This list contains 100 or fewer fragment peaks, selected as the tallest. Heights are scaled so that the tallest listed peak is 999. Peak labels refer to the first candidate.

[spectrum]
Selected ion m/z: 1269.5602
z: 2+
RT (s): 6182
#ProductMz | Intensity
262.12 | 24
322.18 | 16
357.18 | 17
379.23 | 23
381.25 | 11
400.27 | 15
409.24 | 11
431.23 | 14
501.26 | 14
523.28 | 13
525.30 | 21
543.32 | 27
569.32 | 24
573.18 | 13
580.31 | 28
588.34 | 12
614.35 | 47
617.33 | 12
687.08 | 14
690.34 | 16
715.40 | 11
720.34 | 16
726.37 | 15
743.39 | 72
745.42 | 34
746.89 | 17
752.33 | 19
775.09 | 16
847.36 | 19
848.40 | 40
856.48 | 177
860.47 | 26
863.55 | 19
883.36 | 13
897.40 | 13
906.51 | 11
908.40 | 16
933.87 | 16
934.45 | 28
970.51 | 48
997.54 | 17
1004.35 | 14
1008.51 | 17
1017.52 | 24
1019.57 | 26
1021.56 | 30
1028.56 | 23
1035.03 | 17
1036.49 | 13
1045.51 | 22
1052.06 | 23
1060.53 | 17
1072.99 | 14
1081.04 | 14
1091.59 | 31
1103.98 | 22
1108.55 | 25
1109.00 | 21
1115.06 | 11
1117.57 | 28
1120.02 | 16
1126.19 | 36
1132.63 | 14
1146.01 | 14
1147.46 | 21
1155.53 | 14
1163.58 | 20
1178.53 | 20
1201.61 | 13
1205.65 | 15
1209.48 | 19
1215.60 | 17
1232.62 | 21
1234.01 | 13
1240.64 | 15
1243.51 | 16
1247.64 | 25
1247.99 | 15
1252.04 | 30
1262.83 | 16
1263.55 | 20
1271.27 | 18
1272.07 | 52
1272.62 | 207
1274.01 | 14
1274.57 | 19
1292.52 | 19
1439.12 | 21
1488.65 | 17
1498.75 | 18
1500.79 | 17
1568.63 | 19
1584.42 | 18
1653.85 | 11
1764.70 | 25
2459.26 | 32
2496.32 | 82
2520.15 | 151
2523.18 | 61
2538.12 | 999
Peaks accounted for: [(1292.52, "y10"), (1568.63, "y12"), (543.32, "b5"), (614.35, "b6"), (743.39, "b7"), (856.48, "b8"), (970.51, "b9"), (1117.57, "b10"), (525.30, "b5-H2O"), (726.37, "b7-NH3"), (715.40, "a7")]
Rank 1: TSQLLAELNFEEDEEDTYYTK (confidence 90%)
Elemental formula: C111H164N24O44 | Mass error: -10.8 ppm | Backbone bonds with an ion: 7 of 20 | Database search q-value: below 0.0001 | Organism: Homo sapiens | Observed mass: 2537.106 Da | Order taken from the database: T1-L5, E12-K21

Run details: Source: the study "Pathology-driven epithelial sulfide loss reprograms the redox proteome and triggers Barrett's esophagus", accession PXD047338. The analysed material came from Homo sapiens. enzyme=trypsin. Instrument for these spectra: timsTOF Pro 2.